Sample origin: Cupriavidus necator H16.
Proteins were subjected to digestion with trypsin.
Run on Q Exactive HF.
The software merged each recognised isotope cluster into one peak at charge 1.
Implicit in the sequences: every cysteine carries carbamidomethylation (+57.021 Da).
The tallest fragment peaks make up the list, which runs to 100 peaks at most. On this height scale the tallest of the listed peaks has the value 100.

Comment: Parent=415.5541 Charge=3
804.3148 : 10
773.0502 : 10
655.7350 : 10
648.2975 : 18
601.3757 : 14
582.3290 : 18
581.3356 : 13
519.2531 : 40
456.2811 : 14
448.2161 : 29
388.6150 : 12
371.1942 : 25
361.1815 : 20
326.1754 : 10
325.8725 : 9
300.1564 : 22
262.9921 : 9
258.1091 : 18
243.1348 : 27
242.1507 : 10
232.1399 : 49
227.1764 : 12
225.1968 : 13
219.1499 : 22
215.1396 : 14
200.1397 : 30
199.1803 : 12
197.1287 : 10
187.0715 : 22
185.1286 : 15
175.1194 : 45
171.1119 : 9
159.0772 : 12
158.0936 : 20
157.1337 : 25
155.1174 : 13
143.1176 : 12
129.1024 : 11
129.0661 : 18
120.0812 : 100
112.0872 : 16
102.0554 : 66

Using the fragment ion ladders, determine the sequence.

Taking the precursor at m/z 415.5541 with its charge of 3+, we get a neutral mass of 1243.640 Da.

y ladder, read from the C-terminal end, beginning with water plus a proton (19.018):
y1 175.1194: +156.1016 = R
y2 232.1399: +57.0205 = G
y3 361.1815: +129.0416 = E
y4 448.2161: +87.0346 = S
y5 519.2531: +71.0370 = A
y6 648.2975: +129.0444 = E
What is left from the last y ion to MH+: 596.35 = an unassigned stretch

b ladder from the N-terminus, baseline proton = 1.007:
b2 185.1286: +184.1213 = a gap (could be A + L/I, in either order)
b3 242.1507: +57.0221 = G
b4 371.1942: +129.0435 = E

Given the precursor mass, the b ion at 371.1942 and the y ion at 648.2975 break bonds that are 226.16 apart: tentatively L/I + L/I

These singly charged ions give only part of the sequence: (184.1213 Da)GE(226.16 Da)EASEGR.

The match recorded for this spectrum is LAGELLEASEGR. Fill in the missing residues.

184.1213 = LA (calculated 184.121)
226.16 = LL (calculated 226.168)
Whole peptide: calculated 1243.641 Da, measured 1243.640.

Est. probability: 0.99
Peaks accounted for:
m/z 175.1194: y1
m/z 232.1399: y2
m/z 361.1815: y3
m/z 448.2161: y4
m/z 519.2531: y5
m/z 648.2975: y6
m/z 185.1286: b2
m/z 242.1507: b3
m/z 371.1942: b4
m/z 158.0936: y1-NH3
m/z 157.1337: a2
m/z 258.1091: int(AGE)
m/z 300.1564: int(GEL)
m/z 102.0554: immonium E
m/z 112.0872: immonium R-NH3